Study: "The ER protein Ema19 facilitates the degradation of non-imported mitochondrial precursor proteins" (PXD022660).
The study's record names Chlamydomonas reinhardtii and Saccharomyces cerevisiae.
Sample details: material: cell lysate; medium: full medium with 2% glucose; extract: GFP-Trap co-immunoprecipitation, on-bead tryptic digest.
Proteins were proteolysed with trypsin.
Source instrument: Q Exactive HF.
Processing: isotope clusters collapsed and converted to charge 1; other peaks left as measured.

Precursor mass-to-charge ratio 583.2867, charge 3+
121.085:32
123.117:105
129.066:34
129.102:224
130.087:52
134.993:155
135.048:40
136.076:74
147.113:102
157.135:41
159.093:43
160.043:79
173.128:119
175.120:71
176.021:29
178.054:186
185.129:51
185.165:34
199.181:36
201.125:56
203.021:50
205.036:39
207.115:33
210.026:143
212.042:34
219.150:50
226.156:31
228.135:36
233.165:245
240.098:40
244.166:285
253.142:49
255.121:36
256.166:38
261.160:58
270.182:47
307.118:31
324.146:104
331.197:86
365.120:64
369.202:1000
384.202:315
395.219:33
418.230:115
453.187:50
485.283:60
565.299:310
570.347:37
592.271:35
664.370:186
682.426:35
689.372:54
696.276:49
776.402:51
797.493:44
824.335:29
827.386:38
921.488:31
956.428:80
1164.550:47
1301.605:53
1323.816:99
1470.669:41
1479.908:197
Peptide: FLWHENEQVFSSPK [very strong]
PTMs: none | Bonds covered: 11 of 13 | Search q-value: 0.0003 | Observed mass: 1746.838 Da | Stretches of unproven order: F1-L2, E5-N6
Labelled peaks:
565.299 y5
244.166 y2
233.165 a2
129.102 y1-H2O
664.370 y6
418.230 y4
147.113 y1
331.197 y3
956.428 b7
261.160 b2
1301.605 y11
130.087 y1-NH3
453.187 internal WHE
1164.550 y10
159.093 immonium W
1470.669 y12-NH3
827.386 b6
226.156 y2-H2O